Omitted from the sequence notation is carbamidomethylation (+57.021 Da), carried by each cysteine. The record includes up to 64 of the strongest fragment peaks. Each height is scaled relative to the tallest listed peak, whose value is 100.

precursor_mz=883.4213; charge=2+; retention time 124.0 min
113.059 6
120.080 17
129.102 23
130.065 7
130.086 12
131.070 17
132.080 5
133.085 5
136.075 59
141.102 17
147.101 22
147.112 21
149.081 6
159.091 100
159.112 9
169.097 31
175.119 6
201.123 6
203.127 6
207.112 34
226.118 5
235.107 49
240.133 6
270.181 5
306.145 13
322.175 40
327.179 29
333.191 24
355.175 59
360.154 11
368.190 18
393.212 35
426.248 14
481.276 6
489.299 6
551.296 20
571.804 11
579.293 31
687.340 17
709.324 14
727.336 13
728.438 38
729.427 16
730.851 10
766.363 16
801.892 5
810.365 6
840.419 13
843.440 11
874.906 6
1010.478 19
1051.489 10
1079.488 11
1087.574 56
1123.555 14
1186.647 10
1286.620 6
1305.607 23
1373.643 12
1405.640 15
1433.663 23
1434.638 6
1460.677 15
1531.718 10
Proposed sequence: YAASSYLSLTPEQWK + a sodium ion in place of a proton (+21.982 Da) (site open), probability 90%
Neutral mass: 1764.828 Da
Assignments: {"y(1)-H2O": 129.102, "y(1)-NH3": 130.086, "Y immonium": 136.075, "y(1)": 147.112, "W immonium": 159.091, "internal-LS": 201.123, "a(2)": 207.112, "b(2)": 235.107, "b(3)": 306.145, "y(2)": 333.191, "y(11) 2+": 687.340, "y(5)": 709.324, "y(12) 2+": 730.851, "y(13) 2+": 766.363, "y(14) 2+": 801.892, "y(6)": 810.365, "parent-NH3 2+": 874.906, "y(8)": 1010.478, "y(9)": 1123.555, "y(10)": 1286.620, "b(12)": 1305.607, "y(11)": 1373.643, "b(13)": 1433.663, "y(12)": 1460.677, "y(13)": 1531.718}

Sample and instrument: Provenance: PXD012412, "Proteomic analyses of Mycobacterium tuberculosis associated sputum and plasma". The study covers Mycobacterium tuberculosis and Homo sapiens. Sample details: extract: FASP tryptic digest. Proteins were proteolysed with trypsin. Fragmentation by HCD; spectra measured on Q Exactive.